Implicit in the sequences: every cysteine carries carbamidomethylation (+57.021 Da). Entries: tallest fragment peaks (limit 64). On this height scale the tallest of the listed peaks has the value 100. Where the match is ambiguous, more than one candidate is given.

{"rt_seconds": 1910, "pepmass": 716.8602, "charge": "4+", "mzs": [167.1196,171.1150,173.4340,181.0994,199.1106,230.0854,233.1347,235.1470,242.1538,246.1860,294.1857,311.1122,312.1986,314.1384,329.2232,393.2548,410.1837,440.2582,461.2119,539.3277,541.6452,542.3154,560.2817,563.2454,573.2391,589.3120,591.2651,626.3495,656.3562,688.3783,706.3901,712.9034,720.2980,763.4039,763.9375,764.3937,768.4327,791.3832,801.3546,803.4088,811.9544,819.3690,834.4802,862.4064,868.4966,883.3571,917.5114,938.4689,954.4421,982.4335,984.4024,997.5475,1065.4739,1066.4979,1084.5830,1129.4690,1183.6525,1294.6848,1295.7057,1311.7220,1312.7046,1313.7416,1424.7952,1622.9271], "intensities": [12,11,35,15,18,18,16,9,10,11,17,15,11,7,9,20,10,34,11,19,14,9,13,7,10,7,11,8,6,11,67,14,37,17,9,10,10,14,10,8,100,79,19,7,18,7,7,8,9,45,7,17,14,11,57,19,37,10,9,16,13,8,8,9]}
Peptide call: DSN(-17.03)KYEVYM(+15.99)LPTLQVSYKPTDFVK
Probability correct: 0.70
Could also be: none of these, probability 0.30
Measured neutral mass: 2863.412 Da
Fragment matches: int PT-28 = 171.12, int PT-18 = 181.10, int PT = 199.11, int LQ = 242.15, y2 = 246.19, int LPT-18 = 294.19, int YM(+15.99) = 311.11, int LPT = 312.20, int PTD = 314.14, y3 = 393.25, b7^2+ = 410.18, int PTLQ = 440.26, int PTDF = 461.21, int PTLQV = 539.33, y14^3+ = 541.65, int PTDFV = 560.28, b5-18 = 573.24, y11^2+ = 656.36, y6-18 = 688.38, y6 = 706.39, y12^2+ = 712.90, b6 = 720.30, b7-18 = 801.35, y14^2+ = 811.95, b7 = 819.37, y7 = 834.48, y15^2+ = 868.50, b8 = 982.43, y8 = 997.55, b9-64 = 1065.47, y9 = 1084.58, b9 = 1129.47, y10 = 1183.65, y11-17 = 1294.68, y11 = 1311.72, y12 = 1424.80

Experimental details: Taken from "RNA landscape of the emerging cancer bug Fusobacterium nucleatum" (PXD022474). Taxon: Fusobacterium nucleatum subsp. nucleatum ATCC 23726. The study maps the RNA landscape of Fusobacterium nucleatum and tests the regulatory sRNA FoxI by proteomics. Total protein or outer membrane fractions were analysed from bacteria carrying an empty vector, a FoxI overexpression plasmid, or a plasmid expressing the mutant FoxI-3C, with a gel region of interest analysed. Experimental condition: strain: ATCC 23726. Cleavage enzyme: trypsin. Tandem mass spectra were obtained on Orbitrap Fusion by means of HCD fragmentation.